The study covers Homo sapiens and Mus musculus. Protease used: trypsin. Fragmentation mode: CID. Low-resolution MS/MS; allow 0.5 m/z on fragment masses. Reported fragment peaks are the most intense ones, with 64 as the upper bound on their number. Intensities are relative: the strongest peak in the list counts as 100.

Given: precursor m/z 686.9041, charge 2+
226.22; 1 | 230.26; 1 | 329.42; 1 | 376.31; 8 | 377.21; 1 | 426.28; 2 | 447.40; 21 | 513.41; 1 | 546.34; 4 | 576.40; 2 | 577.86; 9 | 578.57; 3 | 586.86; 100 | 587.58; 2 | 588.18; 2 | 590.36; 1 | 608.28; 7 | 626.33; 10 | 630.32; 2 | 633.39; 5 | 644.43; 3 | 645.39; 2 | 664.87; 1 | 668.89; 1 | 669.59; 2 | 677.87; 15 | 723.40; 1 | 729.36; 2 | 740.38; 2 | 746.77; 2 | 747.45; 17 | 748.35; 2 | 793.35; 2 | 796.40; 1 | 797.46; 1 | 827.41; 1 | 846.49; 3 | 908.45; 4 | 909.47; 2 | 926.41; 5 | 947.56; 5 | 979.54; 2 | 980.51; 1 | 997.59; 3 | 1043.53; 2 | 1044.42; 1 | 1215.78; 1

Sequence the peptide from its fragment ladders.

The precursor m/z of 686.9041 at charge 2+ translates to a neutral mass of 1371.794 Da.

y ladder, read from the C-terminal end, beginning with water plus a proton (19.018):
y1 376.31: +357.29 = K(+229.16)
y2 447.40: +71.09 = A
y3 546.34: +98.94 = V
y4 633.39: +87.05 = S
y5 747.45: +114.06 = N
y6 846.49: +99.04 = V
y7 947.56: +101.07 = T
MH+ minus the last y ion: 425.24 = residues not identified by this step

b series read N-terminus first; origin at a proton (1.007):
b(n) 626.33: +625.32 = residues not identified by this step
b(n) 740.38: +114.05 = N
b(n) 827.41: +87.03 = S
b(n) 926.41: +99.00 = V
b(n) 997.59: +71.18 = A
Interval from the last b ion to the full peptide (MH+ less H2O): 357.20 = K(+229.16)

Partial sequence: [425.24 Da]TVNSVAK[+229.1629].

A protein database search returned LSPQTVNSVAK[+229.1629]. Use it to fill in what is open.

- LSPQ: calculated 425.227, observed 425.24
Total: 1371.792 Da calculated, 1371.794 Da from the precursor.

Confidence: very high
Fragment matches:
ion	m/z
y1	376.31
y2	447.40
y3	546.34
y4	633.39
y5	747.45
y6	846.49
y7	947.56
y9^2+	586.86
b6	626.33
b7	740.38
b8	827.41
b9	926.41
b10	997.59
y5-H2O	729.36
y9-H2O^2+	577.86
b6-H2O	608.28
b9-H2O	908.45
parent-H2O^2+	677.87
y1 isotope	377.21
y5 isotope	748.35